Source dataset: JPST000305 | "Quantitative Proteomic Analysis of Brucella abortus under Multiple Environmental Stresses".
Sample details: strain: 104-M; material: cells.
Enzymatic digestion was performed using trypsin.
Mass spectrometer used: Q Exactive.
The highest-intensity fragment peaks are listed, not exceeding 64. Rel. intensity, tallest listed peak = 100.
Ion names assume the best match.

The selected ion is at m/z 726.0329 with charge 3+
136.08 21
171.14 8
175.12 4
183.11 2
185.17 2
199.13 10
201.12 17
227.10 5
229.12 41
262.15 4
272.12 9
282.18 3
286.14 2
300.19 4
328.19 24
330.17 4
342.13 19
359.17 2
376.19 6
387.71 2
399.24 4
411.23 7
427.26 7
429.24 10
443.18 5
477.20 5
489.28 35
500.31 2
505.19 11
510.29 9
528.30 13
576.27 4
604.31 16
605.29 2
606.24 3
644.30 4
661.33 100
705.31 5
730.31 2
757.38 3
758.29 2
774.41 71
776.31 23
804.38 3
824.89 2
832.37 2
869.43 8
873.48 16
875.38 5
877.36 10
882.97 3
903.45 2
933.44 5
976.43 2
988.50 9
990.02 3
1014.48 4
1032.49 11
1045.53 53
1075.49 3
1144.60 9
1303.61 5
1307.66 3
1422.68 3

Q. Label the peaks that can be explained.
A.
imm. Y	136.08
y1+	175.12
a2+	201.12
PE internal	227.10
b2+	229.12
y2+	262.15
VGD internal	272.12
IGD internal	286.14
a3+	300.19
b3+	328.19
PED internal	342.13
y3-NH3+	359.17
y3+	376.19
y7++	387.71
b4+	427.26
EVVT internal	429.24
TPED internal	443.18
y4+	489.28
a5+	500.31
PEDY internal	505.19
b5-H2O+	510.29
b5+	528.30
y5+	604.31
y6-NH3+	644.30
y6+	661.33
y7-NH3+	757.38
y7+	774.41
y15++	824.89
b8+	869.43
y8+	873.48
y9+	988.50
b9-H2O+	1014.48
b9+	1032.49
y10+	1045.53
y11+	1144.60
b12+	1303.61
y12+	1307.66
y13+	1422.68

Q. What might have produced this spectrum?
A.
* VEVVTPEDYVGDVIGDLNSR	confident

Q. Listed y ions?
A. y1, y2, y3, y4, y5, y6, y7, y8, y9, y10, y11, y12, y13 and y15.

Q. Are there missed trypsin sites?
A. Missed cleavages: none.